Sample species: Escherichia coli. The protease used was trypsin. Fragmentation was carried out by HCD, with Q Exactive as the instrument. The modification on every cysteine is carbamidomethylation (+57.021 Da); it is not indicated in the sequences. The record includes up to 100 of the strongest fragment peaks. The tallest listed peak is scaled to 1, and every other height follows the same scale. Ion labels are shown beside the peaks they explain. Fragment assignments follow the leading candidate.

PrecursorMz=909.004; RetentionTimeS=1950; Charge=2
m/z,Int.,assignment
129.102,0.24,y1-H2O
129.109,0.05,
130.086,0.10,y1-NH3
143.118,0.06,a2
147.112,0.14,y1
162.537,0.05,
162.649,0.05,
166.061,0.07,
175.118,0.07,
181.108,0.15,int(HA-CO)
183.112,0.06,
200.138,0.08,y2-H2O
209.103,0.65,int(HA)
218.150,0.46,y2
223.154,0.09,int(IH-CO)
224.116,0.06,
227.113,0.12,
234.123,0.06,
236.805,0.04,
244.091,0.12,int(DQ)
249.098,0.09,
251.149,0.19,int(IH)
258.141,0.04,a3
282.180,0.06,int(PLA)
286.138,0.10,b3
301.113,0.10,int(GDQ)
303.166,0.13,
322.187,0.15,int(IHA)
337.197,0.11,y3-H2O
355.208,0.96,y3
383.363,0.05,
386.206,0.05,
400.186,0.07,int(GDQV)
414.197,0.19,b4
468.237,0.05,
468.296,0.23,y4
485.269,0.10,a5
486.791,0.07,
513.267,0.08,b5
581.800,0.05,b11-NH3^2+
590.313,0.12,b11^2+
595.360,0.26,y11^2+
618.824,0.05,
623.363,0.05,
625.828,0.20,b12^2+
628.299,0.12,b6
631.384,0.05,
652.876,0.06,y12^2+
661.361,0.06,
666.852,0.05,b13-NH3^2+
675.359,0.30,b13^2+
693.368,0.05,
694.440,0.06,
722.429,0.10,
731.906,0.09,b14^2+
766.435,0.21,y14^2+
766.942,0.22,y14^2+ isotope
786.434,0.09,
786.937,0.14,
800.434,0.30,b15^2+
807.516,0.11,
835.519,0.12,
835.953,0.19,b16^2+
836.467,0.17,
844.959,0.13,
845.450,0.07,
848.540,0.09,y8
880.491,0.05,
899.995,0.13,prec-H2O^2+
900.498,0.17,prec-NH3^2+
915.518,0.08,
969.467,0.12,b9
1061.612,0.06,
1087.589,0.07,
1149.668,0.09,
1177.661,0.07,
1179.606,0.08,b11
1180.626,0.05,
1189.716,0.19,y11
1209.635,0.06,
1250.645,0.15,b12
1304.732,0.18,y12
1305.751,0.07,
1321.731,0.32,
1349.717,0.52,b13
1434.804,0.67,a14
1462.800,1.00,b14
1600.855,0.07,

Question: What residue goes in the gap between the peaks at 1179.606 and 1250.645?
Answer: With a residue mass of 71.037, alanine (A) matches the gap of 71.039.

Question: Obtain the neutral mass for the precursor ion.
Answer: 1815.993 Da [(m/z − 1.00728) × 2].

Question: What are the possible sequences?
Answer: LGDQVDGQRPLAVIHAK
Probability: 99%